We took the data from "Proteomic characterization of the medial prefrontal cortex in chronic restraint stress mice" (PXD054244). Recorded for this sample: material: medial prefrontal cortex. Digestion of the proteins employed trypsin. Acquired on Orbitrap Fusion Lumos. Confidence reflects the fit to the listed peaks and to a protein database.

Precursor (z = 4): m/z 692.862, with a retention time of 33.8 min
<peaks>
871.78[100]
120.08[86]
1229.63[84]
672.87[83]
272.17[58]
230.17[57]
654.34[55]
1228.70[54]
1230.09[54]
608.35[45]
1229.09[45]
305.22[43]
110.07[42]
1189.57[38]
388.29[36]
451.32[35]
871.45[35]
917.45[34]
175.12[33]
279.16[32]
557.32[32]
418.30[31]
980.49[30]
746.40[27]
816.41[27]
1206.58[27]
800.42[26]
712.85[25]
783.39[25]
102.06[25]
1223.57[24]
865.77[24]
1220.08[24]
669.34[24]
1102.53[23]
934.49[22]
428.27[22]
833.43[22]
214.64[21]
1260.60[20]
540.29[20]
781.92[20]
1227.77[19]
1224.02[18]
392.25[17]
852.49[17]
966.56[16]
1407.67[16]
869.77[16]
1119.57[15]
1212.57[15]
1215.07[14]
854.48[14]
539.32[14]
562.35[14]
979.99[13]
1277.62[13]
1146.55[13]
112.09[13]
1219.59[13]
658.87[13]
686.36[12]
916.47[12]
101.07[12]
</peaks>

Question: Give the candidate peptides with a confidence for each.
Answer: [TMTpro]-SFDEK[TMTpro]EFASGQTFEERPR - confident, 99%

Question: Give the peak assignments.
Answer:
- 101.07: imm Q
- 102.06: imm E
- 112.09: imm R-NH3
- 120.08: imm F
- 175.12: y(1)
- 214.64: y(3)++
- 272.17: y(2)
- 279.16: y(4)++
- 305.22: cleaved tag
- 392.25: b(1)
- 428.27: y(3)
- 539.32: b(2)
- 540.29: y(4)-NH3
- 557.32: y(4)
- 562.35: EK[TMTpro] internal
- 608.35: b(5)++
- 654.34: b(3)
- 669.34: y(5)-NH3
- 672.87: b(6)++
- 686.36: y(5)
- 712.85: y(12)++
- 746.40: b(7)++
- 781.92: b(8)++
- 783.39: b(4)
- 816.41: y(6)-NH3
- 833.43: y(6)
- 916.47: y(7)-H2O
- 917.45: y(7)-NH3
- 934.49: y(7)
- 1102.53: y(9)-NH3
- 1119.57: y(9)
- 1189.57: y(10)-NH3
- 1206.58: y(10)
- 1260.60: y(11)-NH3
- 1277.62: y(11)
- 1407.67: y(12)-NH3

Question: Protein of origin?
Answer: Leucine zipper putative tumor suppressor 1 (Lzts1, P60853), residues 283 to 300.

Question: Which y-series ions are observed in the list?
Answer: y1, y2, y3, y4, y5, y6, y7, y9, y10, y11 and y12.

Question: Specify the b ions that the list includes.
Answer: b1, b2, b3, b4, b5, b6, b7 and b8.